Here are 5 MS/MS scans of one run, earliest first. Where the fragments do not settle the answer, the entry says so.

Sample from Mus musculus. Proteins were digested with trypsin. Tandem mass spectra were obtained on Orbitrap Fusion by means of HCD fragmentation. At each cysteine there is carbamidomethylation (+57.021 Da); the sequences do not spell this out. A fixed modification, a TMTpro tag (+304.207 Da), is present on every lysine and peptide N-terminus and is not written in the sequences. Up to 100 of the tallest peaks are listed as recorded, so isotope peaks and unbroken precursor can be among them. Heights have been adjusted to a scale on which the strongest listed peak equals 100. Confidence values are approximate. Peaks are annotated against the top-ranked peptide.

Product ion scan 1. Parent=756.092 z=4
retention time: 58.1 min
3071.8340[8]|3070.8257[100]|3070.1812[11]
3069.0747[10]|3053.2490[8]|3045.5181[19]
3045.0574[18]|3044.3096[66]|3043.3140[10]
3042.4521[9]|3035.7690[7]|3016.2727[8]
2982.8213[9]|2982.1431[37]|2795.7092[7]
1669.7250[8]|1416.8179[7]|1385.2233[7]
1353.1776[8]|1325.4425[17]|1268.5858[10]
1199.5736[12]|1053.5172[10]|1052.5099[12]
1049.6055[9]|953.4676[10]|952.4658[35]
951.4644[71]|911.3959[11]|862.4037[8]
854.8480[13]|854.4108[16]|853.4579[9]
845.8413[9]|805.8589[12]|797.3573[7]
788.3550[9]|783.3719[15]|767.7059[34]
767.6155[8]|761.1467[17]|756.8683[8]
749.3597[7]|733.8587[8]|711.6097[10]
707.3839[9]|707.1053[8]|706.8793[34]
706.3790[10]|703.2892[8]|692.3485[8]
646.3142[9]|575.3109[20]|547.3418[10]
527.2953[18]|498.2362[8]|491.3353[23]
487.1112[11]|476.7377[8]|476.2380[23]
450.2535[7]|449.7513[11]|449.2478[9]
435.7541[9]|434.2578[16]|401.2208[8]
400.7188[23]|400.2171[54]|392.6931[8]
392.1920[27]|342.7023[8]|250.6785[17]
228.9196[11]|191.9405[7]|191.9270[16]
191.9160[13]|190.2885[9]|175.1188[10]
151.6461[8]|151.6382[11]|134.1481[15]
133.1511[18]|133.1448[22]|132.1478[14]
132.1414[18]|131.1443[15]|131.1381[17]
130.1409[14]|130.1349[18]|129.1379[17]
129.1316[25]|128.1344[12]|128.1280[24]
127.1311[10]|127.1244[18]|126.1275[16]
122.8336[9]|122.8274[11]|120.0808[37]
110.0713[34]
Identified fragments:
175.1188	y1
646.3142	y5
783.3719	y6
392.1920	y6(2+)
854.4108	y7
951.4644	y8
476.2380	y8(2+)
1052.5099	y9
1199.5736	y10
703.2892	b9(2+)
854.8480	b12(2+)
911.3959	b13(2+)
575.3109	b3-98
498.2362	b6-98(2+)
805.8589	b12-98(2+)
845.8413	b12-18(2+)
862.4037	b13-98(2+)
110.0713	Imm-H
120.0808	Imm-F
126.1275	reporter
127.1244	reporter
127.1311	reporter
128.1280	reporter
128.1344	reporter
129.1316	reporter
129.1379	reporter
130.1349	reporter
130.1409	reporter
131.1381	reporter
131.1443	reporter
132.1414	reporter
132.1478	reporter
133.1448	reporter
133.1511	reporter
134.1481	reporter
392.6931	y6(2+) M+1
476.7377	y8(2+) M+1
952.4658	y8 M+1
953.4676	y8 M+2
1053.5172	y9 M+1
Possible identities:
- NSS(+79.97)PRS(+79.97)PTNSSEIFTPAHEENVR as its M+1 isotope: favoured, 65%
- NS(+79.97)SPRS(+79.97)PTNSSEIFTPAHEENVR as its M+1 isotope: outside chance, 30%
Taxon: Mus musculus
Precursor neutral mass: 3020.339 Da (M+1 peak)

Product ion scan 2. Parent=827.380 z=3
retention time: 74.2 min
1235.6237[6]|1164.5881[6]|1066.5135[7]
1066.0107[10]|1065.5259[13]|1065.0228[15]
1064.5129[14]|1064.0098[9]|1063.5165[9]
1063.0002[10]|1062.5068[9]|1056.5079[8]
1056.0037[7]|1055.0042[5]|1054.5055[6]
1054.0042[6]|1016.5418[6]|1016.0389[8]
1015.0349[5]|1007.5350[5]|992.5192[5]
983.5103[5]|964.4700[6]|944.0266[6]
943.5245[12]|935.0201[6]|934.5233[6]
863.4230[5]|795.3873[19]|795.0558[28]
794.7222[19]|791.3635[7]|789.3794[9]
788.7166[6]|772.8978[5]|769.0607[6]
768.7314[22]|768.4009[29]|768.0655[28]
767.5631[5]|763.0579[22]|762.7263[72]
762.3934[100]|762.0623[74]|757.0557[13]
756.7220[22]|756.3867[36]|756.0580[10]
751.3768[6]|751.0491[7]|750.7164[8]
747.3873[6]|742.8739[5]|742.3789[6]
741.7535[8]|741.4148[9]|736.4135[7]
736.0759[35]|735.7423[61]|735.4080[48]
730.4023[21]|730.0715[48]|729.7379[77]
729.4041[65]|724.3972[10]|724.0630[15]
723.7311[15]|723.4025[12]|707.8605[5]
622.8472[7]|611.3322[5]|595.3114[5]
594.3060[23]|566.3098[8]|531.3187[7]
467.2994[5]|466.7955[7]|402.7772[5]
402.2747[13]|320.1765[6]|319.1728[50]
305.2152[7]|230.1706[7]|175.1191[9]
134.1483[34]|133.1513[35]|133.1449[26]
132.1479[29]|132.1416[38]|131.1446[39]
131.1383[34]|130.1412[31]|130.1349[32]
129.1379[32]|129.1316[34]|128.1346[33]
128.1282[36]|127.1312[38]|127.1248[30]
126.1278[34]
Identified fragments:
175.1191	y1
319.1728	y3
863.4230	y9
964.4700	y10
1164.5881	y12
1235.6237	y13
794.7222	p-98(3+)
305.2152	intact tag
126.1278	reporter
127.1248	reporter
127.1312	reporter
128.1282	reporter
128.1346	reporter
129.1316	reporter
129.1379	reporter
130.1349	reporter
130.1412	reporter
131.1383	reporter
131.1446	reporter
132.1416	reporter
132.1479	reporter
133.1449	reporter
133.1513	reporter
134.1483	reporter
320.1765	y3 M+1
795.0558	p-98(3+) M+1
795.3873	p-98(3+) M+2
Possible identities:
- LS(+79.97)RS(+79.97)RT(+79.97)ASLTSAASIDGSR: probable, 90%
- LS(+79.97)RS(+79.97)RTAS(+79.97)LTSAASIDGSR: outside chance, 5%
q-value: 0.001
Taxon: Mus musculus
Precursor neutral mass: 2479.118 Da
Order taken from the database: L1-T6, S8-L9, S11-D16, G17-S18

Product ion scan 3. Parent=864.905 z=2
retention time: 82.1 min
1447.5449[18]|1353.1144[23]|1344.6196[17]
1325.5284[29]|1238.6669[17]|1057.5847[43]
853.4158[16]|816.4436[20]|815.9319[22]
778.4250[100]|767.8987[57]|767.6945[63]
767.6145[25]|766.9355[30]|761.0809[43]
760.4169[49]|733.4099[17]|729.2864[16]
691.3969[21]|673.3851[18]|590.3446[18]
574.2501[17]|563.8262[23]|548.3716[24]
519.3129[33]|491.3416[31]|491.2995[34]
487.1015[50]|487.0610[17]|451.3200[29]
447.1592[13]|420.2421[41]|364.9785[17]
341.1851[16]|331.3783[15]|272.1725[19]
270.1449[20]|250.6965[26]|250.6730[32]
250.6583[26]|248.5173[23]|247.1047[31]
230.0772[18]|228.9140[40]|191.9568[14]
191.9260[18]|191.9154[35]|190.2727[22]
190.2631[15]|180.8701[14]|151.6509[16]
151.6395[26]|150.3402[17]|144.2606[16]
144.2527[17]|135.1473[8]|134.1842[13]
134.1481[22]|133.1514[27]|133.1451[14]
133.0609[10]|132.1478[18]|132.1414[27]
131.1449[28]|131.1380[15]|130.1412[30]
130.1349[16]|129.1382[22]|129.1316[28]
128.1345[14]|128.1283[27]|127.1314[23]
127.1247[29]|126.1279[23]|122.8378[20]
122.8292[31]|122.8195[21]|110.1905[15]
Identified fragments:
247.1047	y2
574.2501	y5
420.2421	b1
519.3129	b2
590.3446	b3
691.3969	b4
778.4250	b5
230.0772	y2-17
853.4158	y8-98
673.3851	b4-18
760.4169	b5-18
1057.5847	b8-98
815.9319	p-98(2+)
126.1279	reporter
127.1247	reporter
127.1314	reporter
128.1283	reporter
128.1345	reporter
129.1316	reporter
129.1382	reporter
130.1349	reporter
130.1412	reporter
131.1380	reporter
131.1449	reporter
132.1414	reporter
132.1478	reporter
133.1451	reporter
133.1514	reporter
134.1481	reporter
135.1473	reporter
Possible identities:
- DVATSPIS(+79.97)PTENN: secure, 99%
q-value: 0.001
Taxon: Mus musculus
Precursor neutral mass: 1727.795 Da
Peptide ends: one end was not made by the enzyme
Order taken from the database: P6-S8, P9-E11

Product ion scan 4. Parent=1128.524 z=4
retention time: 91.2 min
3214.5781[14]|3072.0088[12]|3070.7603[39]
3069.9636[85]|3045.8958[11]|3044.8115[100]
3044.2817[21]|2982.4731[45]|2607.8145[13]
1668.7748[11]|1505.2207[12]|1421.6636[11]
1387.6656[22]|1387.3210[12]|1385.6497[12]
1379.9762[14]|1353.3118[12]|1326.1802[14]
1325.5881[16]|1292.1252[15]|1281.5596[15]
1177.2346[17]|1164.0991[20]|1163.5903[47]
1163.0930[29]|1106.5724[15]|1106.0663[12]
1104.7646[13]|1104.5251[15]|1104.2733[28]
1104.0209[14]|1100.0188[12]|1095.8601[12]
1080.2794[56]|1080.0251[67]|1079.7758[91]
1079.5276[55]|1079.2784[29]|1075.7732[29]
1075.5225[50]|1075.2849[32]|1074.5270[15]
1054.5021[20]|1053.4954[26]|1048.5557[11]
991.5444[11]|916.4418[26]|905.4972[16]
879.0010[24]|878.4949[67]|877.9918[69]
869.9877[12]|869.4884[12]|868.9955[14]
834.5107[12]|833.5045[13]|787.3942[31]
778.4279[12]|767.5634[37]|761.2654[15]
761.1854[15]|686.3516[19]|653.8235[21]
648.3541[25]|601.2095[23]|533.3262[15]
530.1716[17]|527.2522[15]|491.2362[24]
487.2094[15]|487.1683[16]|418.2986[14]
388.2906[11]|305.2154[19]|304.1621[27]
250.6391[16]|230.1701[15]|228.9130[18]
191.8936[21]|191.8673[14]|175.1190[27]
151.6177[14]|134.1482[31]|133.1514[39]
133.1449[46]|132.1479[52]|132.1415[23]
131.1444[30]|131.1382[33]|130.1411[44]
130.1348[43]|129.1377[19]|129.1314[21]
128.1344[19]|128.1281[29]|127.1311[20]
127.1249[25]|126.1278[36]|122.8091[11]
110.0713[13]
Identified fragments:
175.1190	y1
304.1621	y2
418.2986	b1
533.3262	b2
648.3541	b3
905.4972	b6
877.9918	b11(2+)
1048.5557	b14(2+)
1163.0930	b16(2+)
686.3516	y6-98
787.3942	y7-98
916.4418	y8-98
1053.4954	y9-98
527.2522	y9-98(2+)
868.9955	b11-18(2+)
110.0713	Imm-H
305.2154	intact tag
126.1278	reporter
127.1249	reporter
127.1311	reporter
128.1281	reporter
128.1344	reporter
129.1314	reporter
129.1377	reporter
130.1348	reporter
130.1411	reporter
131.1382	reporter
131.1444	reporter
132.1415	reporter
132.1479	reporter
133.1449	reporter
133.1514	reporter
134.1482	reporter
878.4949	b11(2+) M+1
879.0010	b11(2+) M+2
1054.5021	y9-98 M+1
1163.5903	b16(2+) M+1
1164.0991	b16(2+) M+2
Possible identities:
- IDDGSLTSQTKPEDDNPVENEDAS(+79.97)IHETAS(+79.97)LEER as its M+1 isotope: probable, 85%
- anything else: outside chance, 15%
Taxon: Mus musculus
Precursor neutral mass: 4510.067 Da (M+1 peak)
Order taken from the database: G4-L6, T7-K11, P12-D14, D15-N16, P17-E32

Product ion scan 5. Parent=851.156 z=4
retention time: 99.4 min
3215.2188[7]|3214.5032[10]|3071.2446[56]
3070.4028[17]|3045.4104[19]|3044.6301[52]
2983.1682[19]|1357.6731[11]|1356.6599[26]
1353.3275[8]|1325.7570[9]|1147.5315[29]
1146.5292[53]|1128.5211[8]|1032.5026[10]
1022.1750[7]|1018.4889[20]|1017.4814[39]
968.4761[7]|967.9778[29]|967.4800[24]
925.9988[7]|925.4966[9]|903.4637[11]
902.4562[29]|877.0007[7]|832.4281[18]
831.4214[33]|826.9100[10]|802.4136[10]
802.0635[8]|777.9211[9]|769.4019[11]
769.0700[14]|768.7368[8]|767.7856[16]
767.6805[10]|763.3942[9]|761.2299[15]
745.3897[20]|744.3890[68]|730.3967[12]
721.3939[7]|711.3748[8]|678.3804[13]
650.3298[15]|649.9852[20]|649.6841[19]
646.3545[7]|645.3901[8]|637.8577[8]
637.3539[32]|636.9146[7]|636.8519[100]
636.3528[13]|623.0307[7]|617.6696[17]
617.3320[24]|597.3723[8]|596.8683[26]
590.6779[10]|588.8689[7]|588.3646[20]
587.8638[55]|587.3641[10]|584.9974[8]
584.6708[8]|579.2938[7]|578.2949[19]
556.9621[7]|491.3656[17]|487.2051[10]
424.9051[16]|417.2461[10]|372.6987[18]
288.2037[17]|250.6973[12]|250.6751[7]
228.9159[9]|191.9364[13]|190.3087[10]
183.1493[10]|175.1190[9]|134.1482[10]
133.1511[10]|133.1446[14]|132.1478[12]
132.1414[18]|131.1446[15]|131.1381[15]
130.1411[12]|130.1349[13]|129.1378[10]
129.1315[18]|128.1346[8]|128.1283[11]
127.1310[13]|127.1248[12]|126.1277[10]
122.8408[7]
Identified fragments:
175.1190	y1
288.2037	y2
417.2461	y3
744.3890	y6
372.6987	y6(2+)
831.4214	y7
902.4562	y8
1017.4814	y9
1146.5292	y10
1356.6599	y12
826.9100	y15-98(2+)
967.4800	y18-98(2+)
636.8519	b5-98(2+)
711.3748	internal KT(+79.97)P
126.1277	reporter
127.1248	reporter
127.1310	reporter
128.1283	reporter
128.1346	reporter
129.1315	reporter
129.1378	reporter
130.1349	reporter
130.1411	reporter
131.1381	reporter
131.1446	reporter
132.1414	reporter
132.1478	reporter
133.1446	reporter
133.1511	reporter
134.1482	reporter
637.3539	b5-98(2+) M+1
637.8577	b5-98(2+) M+2
745.3897	y6 M+1
832.4281	y7 M+1
903.4637	y8 M+1
967.9778	y18-98(2+) M+1
968.4761	y18-98(2+) M+2
1018.4889	y9 M+1
1147.5315	y10 M+1
1357.6731	y12 M+1
Possible identities:
- ERS(+79.97)KT(+79.97)PPSNLS(+79.97)PIEDASPTEELR: uncertain, 45%
- ERSKT(+79.97)PPS(+79.97)NLS(+79.97)PIEDASPTEELR: outside chance, 35%
- ERS(+79.97)KTPPS(+79.97)NLS(+79.97)PIEDASPTEELR: outside chance, 10%
- ERS(+79.97)KT(+79.97)PPS(+79.97)NLSPIEDASPTEELR: outside chance, 10%
Taxon: Mus musculus
Precursor neutral mass: 3400.595 Da